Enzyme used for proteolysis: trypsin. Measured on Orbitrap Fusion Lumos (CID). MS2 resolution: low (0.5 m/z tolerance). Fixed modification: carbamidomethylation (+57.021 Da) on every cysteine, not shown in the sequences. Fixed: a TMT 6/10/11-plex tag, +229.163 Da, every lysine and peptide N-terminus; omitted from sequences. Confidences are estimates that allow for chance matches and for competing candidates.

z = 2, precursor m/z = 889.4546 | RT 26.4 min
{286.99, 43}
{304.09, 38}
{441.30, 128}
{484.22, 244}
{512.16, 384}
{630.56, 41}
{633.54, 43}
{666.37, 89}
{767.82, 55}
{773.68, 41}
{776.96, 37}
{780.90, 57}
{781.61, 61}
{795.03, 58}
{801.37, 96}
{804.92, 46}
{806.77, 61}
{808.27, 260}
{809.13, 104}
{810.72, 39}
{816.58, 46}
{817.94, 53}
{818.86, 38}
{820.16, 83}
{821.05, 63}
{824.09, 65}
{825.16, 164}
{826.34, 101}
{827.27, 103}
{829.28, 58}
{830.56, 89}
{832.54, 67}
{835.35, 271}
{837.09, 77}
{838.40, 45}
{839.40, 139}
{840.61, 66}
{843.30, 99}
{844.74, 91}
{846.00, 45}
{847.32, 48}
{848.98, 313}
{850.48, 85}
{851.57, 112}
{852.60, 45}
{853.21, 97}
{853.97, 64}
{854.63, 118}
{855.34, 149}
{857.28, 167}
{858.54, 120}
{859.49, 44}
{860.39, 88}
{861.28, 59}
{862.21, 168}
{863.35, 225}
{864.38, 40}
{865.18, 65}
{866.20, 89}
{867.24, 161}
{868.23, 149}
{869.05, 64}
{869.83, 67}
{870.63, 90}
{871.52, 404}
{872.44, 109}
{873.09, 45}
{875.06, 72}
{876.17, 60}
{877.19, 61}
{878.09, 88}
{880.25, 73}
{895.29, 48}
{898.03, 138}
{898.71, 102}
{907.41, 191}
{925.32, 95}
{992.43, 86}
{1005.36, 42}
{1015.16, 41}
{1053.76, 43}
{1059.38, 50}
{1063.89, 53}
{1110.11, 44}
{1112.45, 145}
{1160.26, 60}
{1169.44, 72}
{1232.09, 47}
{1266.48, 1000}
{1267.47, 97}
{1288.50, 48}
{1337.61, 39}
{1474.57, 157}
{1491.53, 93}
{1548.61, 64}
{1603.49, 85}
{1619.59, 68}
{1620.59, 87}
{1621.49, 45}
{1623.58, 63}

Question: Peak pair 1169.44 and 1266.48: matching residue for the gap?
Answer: Between the peaks lies a gap of 97.04, matching proline (P), for which the residue mass is 97.05.

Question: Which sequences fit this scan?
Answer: GPGAPGPGAPATGAGEER
Certainty: confident, 99%
Could also be: nothing close

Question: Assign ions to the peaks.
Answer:
304.09 y2
1112.45 y12
1169.44 y13
1266.48 y14
1337.61 y15
1491.53 y17
441.30 b3
512.16 b4
666.37 b6
1059.38 b11
1288.50 b14
484.22 a4
863.35 a9
1474.57 b16 or y17-17
1267.47 y14+i

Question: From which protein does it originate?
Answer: Alpha-2A adrenergic receptor (ADRA2A, P18871), residues 351 to 368.

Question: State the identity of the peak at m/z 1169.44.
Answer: Peak m/z 1169.44 -> y13: the last 13 residues (GPGAPATGAGEER), charge 1+.

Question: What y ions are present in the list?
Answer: y2, y12, y13, y14, y15 and y17.

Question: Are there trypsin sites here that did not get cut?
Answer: No missed cleavages.